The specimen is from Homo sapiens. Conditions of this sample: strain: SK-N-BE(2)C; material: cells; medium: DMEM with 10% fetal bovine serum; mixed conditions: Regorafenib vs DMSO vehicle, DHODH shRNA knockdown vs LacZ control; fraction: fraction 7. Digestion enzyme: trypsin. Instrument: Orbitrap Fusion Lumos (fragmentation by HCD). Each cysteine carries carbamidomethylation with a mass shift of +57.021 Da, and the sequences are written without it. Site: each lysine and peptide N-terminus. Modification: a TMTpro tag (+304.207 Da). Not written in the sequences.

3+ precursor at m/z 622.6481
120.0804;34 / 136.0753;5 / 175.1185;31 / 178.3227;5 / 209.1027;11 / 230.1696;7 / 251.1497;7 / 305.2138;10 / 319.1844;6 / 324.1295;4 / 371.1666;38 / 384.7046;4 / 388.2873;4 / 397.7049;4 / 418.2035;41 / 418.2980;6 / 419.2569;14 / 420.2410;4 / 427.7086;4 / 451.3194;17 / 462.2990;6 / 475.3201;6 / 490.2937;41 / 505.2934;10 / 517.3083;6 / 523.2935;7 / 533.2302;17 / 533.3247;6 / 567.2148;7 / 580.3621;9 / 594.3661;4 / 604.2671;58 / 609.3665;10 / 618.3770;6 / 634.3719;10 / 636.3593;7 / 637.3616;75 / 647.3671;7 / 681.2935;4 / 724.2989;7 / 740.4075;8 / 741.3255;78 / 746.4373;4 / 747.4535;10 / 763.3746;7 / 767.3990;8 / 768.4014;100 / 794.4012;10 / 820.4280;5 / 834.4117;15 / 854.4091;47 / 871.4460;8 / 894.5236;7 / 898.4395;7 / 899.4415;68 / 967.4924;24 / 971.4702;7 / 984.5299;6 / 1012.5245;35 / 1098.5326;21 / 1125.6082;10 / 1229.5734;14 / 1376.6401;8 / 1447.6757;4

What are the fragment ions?
b4+ (768.40), y6+ (741.33), b3+ (637.36), b5+ (899.44), y5+ (604.27), y7+ (854.41), b2+ (490.29), y3+ (418.20), y6++ (371.17), b6+ (1012.52), immonium F (120.08), y1+ (175.12), y8+ (967.49), y9+ (1098.53), y4+ (533.23), b1+ (419.26), y10+ (1229.57), HA internal (209.10), a3+ (609.37), cleaved tag (305.21), b7+ (1125.61), a5+ (871.45), a4+ (740.41), y11+ (1376.64), y6-NH3+ (724.30), IH internal (251.15), a6+ (984.53), a2+ (462.30), HAD internal (324.13), y12+ (1447.68), y7++ (427.71)

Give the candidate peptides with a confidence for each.
NAFMMLIHADQDR
Confidence: 0.99
Likely also present: DITLFHAMDTLQR [z=3] - y4+ (517.31), b2+ (533.32), b3+ (634.37), b4+ (747.45), y6+ (763.37), y7+ (834.41), b5+ (894.52), y8+ (971.47)